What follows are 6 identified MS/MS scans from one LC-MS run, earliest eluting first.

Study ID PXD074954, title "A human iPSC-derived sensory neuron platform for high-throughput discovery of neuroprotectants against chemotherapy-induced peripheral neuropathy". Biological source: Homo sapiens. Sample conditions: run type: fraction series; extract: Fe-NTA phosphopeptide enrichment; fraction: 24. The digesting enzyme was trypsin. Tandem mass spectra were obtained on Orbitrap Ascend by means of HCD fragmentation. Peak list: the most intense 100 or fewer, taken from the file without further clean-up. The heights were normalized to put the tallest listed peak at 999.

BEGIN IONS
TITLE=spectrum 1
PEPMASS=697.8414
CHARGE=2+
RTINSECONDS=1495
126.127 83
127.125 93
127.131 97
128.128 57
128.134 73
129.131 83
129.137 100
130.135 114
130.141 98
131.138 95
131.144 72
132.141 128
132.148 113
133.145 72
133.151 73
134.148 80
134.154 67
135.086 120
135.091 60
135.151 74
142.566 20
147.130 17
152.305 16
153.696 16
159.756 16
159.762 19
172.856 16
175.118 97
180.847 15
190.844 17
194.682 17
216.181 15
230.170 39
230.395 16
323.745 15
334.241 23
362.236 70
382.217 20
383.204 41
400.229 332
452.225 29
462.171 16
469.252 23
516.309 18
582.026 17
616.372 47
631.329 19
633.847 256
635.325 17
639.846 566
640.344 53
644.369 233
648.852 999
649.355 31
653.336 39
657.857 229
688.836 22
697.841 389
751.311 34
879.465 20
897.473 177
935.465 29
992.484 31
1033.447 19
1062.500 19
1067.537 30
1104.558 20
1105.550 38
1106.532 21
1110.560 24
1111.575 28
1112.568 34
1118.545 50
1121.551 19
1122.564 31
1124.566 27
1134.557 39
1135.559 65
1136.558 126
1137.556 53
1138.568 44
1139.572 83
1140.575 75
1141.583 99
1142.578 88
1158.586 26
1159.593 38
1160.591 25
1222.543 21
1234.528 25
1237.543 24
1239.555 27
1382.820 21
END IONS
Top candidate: [TMTpro]-GPGQPSS[Phospho]PQR
Chance of being right: 98%
Elemental formula: C49[13C]7H93N16[15N]2O21P | Share of listed intensity explained: 59% | Bond coverage: 5 of 9 | From protein: CD2 antigen cytoplasmic tail-binding protein 2 (CD2BP2, O95400) | Observed mass: 1393.668 Da
Fragment ions:
prec-H3PO4 2+ 648.852
prec 2+ 697.841
y3 400.229
b4 644.369
b7-H3PO4 897.473
tag reporter 132.141
tag reporter 130.135
tag reporter 132.148
tag reporter 129.137
tag reporter 130.141
tag reporter 127.131
y1 175.118
tag reporter 131.138
tag reporter 127.125
tag reporter 126.127
tag reporter 129.131
tag reporter 134.148
tag reporter 135.151
tag reporter 133.151
tag reporter 128.134
tag reporter 131.144
tag reporter 133.145
b1 362.236
tag reporter 134.154
tag reporter 128.128
a4 616.372
y3-NH3 383.204
y6-H3PO4 653.336
y6 751.311
prec-H3PO4 2+ iso1 649.355
y9-H3PO4 935.465
y4-H3PO4 469.252
a1 334.241
prec-H2O 2+ 688.836
y3-H2O 382.217
y9 1033.447
b3 516.309

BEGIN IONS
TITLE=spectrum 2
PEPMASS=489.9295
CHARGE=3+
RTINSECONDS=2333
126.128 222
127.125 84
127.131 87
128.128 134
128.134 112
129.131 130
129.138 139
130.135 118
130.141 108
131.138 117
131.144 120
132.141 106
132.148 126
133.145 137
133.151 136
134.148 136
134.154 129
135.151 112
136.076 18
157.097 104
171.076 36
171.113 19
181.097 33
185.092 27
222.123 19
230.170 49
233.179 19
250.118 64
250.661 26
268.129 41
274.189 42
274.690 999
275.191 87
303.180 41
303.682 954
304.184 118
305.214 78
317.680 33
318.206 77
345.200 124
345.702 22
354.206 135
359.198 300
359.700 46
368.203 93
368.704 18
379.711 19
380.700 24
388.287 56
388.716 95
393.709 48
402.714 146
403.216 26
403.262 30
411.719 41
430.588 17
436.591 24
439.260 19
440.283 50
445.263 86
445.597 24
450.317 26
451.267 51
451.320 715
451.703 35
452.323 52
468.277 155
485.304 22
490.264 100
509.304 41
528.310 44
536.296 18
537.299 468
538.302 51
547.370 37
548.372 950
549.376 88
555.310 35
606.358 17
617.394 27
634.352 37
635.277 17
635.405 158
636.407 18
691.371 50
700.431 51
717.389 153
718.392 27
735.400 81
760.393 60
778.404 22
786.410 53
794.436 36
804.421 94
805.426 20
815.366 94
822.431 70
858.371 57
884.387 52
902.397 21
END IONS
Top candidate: [TMTpro]-YS[Phospho]PTSPK[TMTpro]
Chance of being right: 99%
Elemental formula: C51[13C]14H105N10[15N]4O21P | Share of listed intensity explained: 63% | Bond coverage: 5 of 6 | From protein: DNA-directed RNA polymerase II subunit RPB1 (POLR2A, P24928) | Observed mass: 1466.767 Da
Fragment ions:
y2 2+ 274.690
y2 548.372
y1 451.320
b2-H3PO4 537.299
tag reporter 126.128
y3 635.405
b1 468.277
tag reporter 129.138
tag reporter 133.145
tag reporter 133.151
tag reporter 134.148
tag reporter 128.128
tag reporter 129.131
tag reporter 134.154
tag reporter 132.148
tag reporter 131.144
tag reporter 130.135
tag reporter 131.138
tag reporter 128.134
tag reporter 135.151
tag reporter 130.141
tag reporter 132.141
int(SP-CO) 157.097
b4-H2O 815.366
y2 iso1 549.376
tag reporter 127.131
y2 2+ iso1 275.191
tag reporter 127.125
b4-H3PO4 735.400
whole tag 305.214
y3 2+ 318.206
b5-H3PO4 822.431
y1 iso1 452.323
b2-H3PO4 iso1 538.302
a1 440.283
b3-H3PO4 634.352
y3-H2O 617.394
int(SP) 185.092
b5-H2O 902.397
y3 iso1 636.407
imm Y 136.076
b2 635.277

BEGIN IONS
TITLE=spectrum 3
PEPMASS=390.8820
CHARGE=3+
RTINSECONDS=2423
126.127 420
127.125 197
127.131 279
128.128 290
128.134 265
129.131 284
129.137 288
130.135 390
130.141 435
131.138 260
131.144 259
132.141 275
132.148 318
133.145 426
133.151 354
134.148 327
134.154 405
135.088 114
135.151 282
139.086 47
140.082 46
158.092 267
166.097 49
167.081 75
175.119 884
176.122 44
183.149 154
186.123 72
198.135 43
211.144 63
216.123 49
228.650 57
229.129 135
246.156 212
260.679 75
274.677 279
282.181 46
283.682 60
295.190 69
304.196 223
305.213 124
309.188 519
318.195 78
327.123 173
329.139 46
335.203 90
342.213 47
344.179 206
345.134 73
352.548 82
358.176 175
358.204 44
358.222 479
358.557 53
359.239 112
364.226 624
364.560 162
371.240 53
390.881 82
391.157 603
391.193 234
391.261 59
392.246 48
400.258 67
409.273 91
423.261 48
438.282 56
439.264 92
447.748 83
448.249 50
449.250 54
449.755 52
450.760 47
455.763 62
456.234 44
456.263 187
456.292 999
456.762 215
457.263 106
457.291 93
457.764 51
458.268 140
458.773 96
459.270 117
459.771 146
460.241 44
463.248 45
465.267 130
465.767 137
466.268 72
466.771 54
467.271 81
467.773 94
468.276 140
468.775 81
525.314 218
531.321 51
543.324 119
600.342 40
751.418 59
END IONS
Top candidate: [TMTpro]-SRS[Phospho]PLAR
Chance of being right: 99%
Elemental formula: C40[13C]7H85N14[15N]2O16P | Share of listed intensity explained: 64% | Bond coverage: 5 of 6 | From protein: F-box/WD repeat-containing protein 8 (FBXW8, Q8N3Y1) | Observed mass: 1169.624 Da
Fragment ions:
y4 456.292
y1 175.119
b3-H3PO4 2+ 309.188
prec-H3PO4 3+ 358.222
tag reporter 130.141
tag reporter 133.145
tag reporter 126.127
tag reporter 134.154
tag reporter 130.135
tag reporter 133.151
tag reporter 134.148
tag reporter 132.148
tag reporter 128.128
tag reporter 129.137
tag reporter 129.131
tag reporter 135.151
b2 2+ 274.677
tag reporter 127.131
tag reporter 132.141
y1-NH3 158.092
tag reporter 128.134
tag reporter 131.138
tag reporter 131.144
y5-H3PO4 525.314
y2 246.156
tag reporter 127.125
b3 2+ 358.176
int(PL-CO) 183.149
y2-NH3 229.129
whole tag 305.213
y3 359.239
y4 iso1 457.291
y4-NH3 439.264
prec 3+ 390.881
int(PL) 211.144
y4 2+ 228.650
y4-H2O 438.282
prec-H3PO4 3+ iso1 358.557
b2-NH3 531.321
y3-NH3 342.213
int(PLA) 282.181
b5 2+ 463.248
y1 iso1 176.122

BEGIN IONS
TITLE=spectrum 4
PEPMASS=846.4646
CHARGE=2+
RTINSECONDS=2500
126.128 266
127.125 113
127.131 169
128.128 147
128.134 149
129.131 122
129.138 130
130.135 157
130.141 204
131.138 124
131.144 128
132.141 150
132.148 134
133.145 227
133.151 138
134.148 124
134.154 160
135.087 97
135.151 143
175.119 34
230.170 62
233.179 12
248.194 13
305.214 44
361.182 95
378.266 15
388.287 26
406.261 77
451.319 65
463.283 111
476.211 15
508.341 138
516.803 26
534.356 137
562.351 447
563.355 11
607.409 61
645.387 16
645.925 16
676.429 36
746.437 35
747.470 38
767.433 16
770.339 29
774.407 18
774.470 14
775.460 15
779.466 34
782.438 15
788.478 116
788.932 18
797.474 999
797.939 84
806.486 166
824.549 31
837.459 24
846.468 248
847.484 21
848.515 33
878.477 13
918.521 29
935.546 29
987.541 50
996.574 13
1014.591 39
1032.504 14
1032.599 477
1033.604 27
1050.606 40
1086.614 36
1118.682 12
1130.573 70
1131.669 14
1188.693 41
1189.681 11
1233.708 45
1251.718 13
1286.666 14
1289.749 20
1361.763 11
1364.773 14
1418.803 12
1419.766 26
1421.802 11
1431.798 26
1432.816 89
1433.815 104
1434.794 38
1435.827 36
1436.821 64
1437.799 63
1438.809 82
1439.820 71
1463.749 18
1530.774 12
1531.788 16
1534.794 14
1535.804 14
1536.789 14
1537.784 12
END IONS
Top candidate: [TMTpro]-TGVPSTAS[Phospho]VGK[TMTpro]
Chance of being right: 99%
Elemental formula: C58[13C]14H125N14[15N]4O25P | Share of listed intensity explained: 76% | Bond coverage: 8 of 10 | From protein: Protein ITPRID2 (ITPRID2, P28290) | Observed mass: 1690.915 Da
Fragment ions:
prec-H3PO4 2+ 797.474
y8-H3PO4 1032.599
b3 562.351
tag reporter 126.128
prec 2+ 846.468
tag reporter 133.145
tag reporter 130.141
tag reporter 127.131
tag reporter 134.154
tag reporter 130.135
tag reporter 132.141
tag reporter 128.134
tag reporter 128.128
tag reporter 135.151
tag reporter 133.151
y2 508.341
a3 534.356
tag reporter 132.148
tag reporter 129.138
tag reporter 131.144
tag reporter 134.148
tag reporter 131.138
tag reporter 129.131
tag reporter 127.125
b2 463.283
b1 406.261
y8 1130.573
y1 451.319
y3 607.409
b8-H3PO4 987.541
whole tag 305.214
y10-H3PO4 1188.693
y5-H3PO4 747.470
b9-H3PO4 1086.614
y4-H3PO4 676.429
b5 746.437
y6-H3PO4 848.515
y7-H3PO4 935.546
b7 918.521
y8-H3PO4 iso1 1033.604
y8-H3PO4 2+ 516.803
prec-H2O 2+ 837.459
y4 774.407
a1 378.266
y9-H3PO4 1131.669
y10 1286.666
b3 iso1 563.355

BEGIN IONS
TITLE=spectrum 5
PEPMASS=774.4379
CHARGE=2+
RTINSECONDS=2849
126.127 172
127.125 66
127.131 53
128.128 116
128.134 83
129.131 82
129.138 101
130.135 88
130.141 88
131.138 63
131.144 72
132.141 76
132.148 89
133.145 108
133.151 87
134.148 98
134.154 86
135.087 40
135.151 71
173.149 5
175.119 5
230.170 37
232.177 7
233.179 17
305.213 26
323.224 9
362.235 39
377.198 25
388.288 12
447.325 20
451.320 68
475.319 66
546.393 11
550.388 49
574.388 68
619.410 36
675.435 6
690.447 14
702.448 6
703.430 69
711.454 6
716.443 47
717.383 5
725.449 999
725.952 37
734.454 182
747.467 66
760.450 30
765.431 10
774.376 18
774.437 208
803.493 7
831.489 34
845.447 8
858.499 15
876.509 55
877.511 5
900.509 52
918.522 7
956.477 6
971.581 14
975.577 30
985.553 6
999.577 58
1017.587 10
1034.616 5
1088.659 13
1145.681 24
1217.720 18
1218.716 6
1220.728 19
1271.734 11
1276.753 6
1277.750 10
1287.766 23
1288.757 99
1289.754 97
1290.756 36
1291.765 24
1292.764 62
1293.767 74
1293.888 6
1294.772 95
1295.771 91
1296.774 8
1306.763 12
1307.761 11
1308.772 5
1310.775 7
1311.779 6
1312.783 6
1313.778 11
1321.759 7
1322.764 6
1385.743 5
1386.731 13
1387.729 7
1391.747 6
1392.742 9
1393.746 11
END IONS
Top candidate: [TMTpro]-GLVEGAS[Phospho]VK[TMTpro]
Chance of being right: 99%
Elemental formula: C53[13C]14H117N12[15N]4O22P | Share of listed intensity explained: 74% | Bond coverage: 8 of 8 | From protein: Nestin (NES, P48681) | Observed mass: 1546.861 Da
Fragment ions:
prec-H3PO4 2+ 725.449
prec 2+ 774.437
tag reporter 126.127
tag reporter 128.128
tag reporter 133.145
tag reporter 129.138
tag reporter 134.148
tag reporter 132.148
tag reporter 130.141
tag reporter 130.135
tag reporter 133.151
tag reporter 134.154
tag reporter 128.134
tag reporter 129.131
tag reporter 132.141
tag reporter 131.144
tag reporter 135.151
b4 703.430
b3 574.388
y1 451.320
y5-H3PO4 747.467
tag reporter 127.125
b2 475.319
tag reporter 131.138
b8-H3PO4 999.577
y6-H3PO4 876.509
tag reporter 127.131
b7-H3PO4 900.509
y2 550.388
b1 362.235
prec-H3PO4 2+ iso1 725.952
y3-H3PO4 619.410
b6 831.489
y7-H3PO4 975.577
b5 760.450
whole tag 305.213
a2 447.325
y4-H3PO4 690.447
y8-H3PO4 1088.659
a3 546.393
prec-H2O 2+ 765.431
y5 845.447
a6 803.493
a4 675.435
y6-H2O 956.477
y3 717.383
y6-H3PO4 iso1 877.511

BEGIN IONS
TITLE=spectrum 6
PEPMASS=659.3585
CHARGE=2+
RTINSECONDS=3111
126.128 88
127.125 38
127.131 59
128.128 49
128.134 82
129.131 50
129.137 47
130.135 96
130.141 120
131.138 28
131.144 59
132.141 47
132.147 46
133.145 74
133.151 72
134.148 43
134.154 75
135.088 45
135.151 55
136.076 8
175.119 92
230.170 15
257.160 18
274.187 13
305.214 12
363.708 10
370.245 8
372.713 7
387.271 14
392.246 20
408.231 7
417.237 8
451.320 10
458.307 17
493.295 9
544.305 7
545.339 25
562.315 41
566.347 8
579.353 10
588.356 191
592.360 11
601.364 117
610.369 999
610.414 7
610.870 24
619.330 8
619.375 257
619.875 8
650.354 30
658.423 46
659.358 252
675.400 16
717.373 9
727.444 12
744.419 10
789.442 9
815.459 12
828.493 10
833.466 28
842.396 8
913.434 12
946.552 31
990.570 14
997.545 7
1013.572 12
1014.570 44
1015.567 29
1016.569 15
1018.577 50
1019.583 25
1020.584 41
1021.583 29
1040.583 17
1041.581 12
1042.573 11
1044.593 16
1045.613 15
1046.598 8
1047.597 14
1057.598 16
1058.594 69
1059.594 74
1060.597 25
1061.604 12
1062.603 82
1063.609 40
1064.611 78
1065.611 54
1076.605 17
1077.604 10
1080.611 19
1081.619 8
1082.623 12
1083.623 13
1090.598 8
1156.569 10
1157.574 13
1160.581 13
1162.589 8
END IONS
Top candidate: [TMTpro]-STS[Phospho]LSALVR
Chance of being right: 85%
Runners-up: [TMTpro]-ST[Phospho]SLSALVR [10%]
Elemental formula: C47[13C]7H98N13[15N]2O20P | Share of listed intensity explained: 62% | Bond coverage: 7 of 8 | From protein: DENN domain-containing protein 4C (DENND4C, Q5VZ89) | Observed mass: 1316.702 Da
Fragment ions for the leading candidate:
prec-H3PO4 2+ 610.369
prec 2+ 659.358
tag reporter 130.141
tag reporter 130.135
y1 175.119
tag reporter 126.128
tag reporter 128.134
tag reporter 134.154
tag reporter 133.145
tag reporter 133.151
tag reporter 127.131
tag reporter 131.144
tag reporter 135.151
tag reporter 129.131
tag reporter 128.128
tag reporter 132.141
tag reporter 129.137
tag reporter 132.147
tag reporter 134.148
b3-H3PO4 562.315
tag reporter 127.125
b7-H3PO4 946.552
prec-H2O 2+ 650.354
b6-H3PO4 833.466
tag reporter 131.138
y5 545.339
prec-H3PO4 2+ iso1 610.870
b1 392.246
y2-NH3 257.160
y4 458.307
b4-H3PO4 675.400
b8-H3PO4 1045.613
y3 387.271
y2 274.187
y7-H3PO4 727.444
whole tag 305.214
b6-H2O 913.434
y8-H3PO4 828.493
b2 493.295
b5-H2O 842.396
y3-NH3 370.245